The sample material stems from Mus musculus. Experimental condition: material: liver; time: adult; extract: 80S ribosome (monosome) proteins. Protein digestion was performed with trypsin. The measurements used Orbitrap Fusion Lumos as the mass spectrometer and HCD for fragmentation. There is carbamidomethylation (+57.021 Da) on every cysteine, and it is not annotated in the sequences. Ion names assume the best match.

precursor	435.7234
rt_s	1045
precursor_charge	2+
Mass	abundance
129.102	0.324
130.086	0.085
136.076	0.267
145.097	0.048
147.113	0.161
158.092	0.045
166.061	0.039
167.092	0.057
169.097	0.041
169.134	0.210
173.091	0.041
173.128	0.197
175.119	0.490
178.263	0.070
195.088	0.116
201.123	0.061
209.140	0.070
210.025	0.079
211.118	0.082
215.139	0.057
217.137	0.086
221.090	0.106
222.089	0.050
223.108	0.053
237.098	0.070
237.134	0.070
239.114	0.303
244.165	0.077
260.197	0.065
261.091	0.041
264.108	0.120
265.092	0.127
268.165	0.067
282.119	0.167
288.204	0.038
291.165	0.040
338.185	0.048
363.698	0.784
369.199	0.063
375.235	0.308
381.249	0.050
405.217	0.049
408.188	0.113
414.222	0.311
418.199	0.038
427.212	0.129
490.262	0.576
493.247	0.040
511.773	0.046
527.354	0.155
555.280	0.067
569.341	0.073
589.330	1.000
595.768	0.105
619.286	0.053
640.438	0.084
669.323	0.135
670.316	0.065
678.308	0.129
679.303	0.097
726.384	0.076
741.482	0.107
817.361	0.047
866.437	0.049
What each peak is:
y1+ +R	175.119
y2+ +L	288.204
y3+ +S	375.235
y4+ +D	490.262
y5+ +V	589.330
y6+ +H	726.384
y6++	363.698
b2+ +[+43.0058]-TH	282.119
y1-NH3+	158.092
b2-H2O+	264.108
prec-NH3++	427.212
SL-CO internal	173.128
SL internal	201.123
HV-CO internal	209.140
HV internal	237.134
Best match: [+43.0058]-THVDSLR
ID confidence: 0.90
Molecular formula: C35H59N13O13
Calculated mass: 869.4355 Da
Matched intensity: 47%
Backbone bonds with an ion: 6 of 6
Protein: Apolipoprotein A-I (Apoa1, Q00623)
Position in protein: 177-183
Protein's organism: Mus musculus
Precursor neutral mass: 869.432 Da
Order not shown by the fragments: none